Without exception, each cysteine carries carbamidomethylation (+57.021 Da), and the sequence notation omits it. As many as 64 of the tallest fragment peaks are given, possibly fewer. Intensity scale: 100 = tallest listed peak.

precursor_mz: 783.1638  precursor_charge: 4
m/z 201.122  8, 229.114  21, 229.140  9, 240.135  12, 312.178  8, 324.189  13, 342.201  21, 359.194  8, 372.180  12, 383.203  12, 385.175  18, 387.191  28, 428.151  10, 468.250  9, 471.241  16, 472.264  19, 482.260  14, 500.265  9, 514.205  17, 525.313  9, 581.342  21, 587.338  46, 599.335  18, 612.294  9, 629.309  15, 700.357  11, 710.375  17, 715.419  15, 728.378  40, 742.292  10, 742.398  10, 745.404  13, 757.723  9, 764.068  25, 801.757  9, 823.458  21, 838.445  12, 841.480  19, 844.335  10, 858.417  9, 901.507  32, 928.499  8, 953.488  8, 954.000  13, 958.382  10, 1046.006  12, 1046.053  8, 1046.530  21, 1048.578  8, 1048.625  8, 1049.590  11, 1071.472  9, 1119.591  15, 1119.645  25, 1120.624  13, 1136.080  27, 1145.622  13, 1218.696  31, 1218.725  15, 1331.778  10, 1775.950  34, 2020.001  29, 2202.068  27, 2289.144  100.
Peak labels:
mz,ion
201.122,internal-TV
240.135,b3-H2O
324.189,internal-VEL-H2O
342.201,internal-VEL
359.194,a4
387.191,b4
471.241,internal-ELVE
482.260,b5-H2O
500.265,b5
587.338,y5
599.335,b6
710.375,b7-H2O
728.378,b7
823.458,b8-H2O
841.480,b8
901.507,y7
1046.006,y18 2+
1048.578,y8
1136.080,y20-H2O 2+
1218.696,y10
1331.778,y11
1775.950,y15
2020.001,y17
2289.144,y20
Leading candidate: GTVELVEIPTADETNDNIVAFWKPETLK
Match confidence: probable
Modified residues: none
Mass error: +11.0 ppm
Explained intensity: 52%
Cleavages seen: 13 of 27
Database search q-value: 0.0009
Measured neutral mass: 3128.626 Da
Order not shown by the fragments: G1-E4, P9-T10, D12-E13, T14-N17, V19-A20, W22-K23, P24-K28

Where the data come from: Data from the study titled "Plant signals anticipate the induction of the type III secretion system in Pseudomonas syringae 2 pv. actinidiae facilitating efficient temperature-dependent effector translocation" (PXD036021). The sample material stems from Pseudomonas syringae. Secretome of Pseudomonas syringae pv. actinidiae biovar 3 was compared after 24 h in hrp-inducing minimal medium with or without kiwifruit or tomato leaf extract. The study asks how plant signals and temperature affect type III secretion and protein secretion. Culture supernatants concentrated (3 kDa), acetone precipitated, solubilized in urea/thiourea/CHAPS, trypsin digested; micro-LC C18, TripleTOF 5600+, DDA and DIA (SWATH) label-free. Digestion was done with trypsin. Mass spectrometer used: TripleTOF 5600.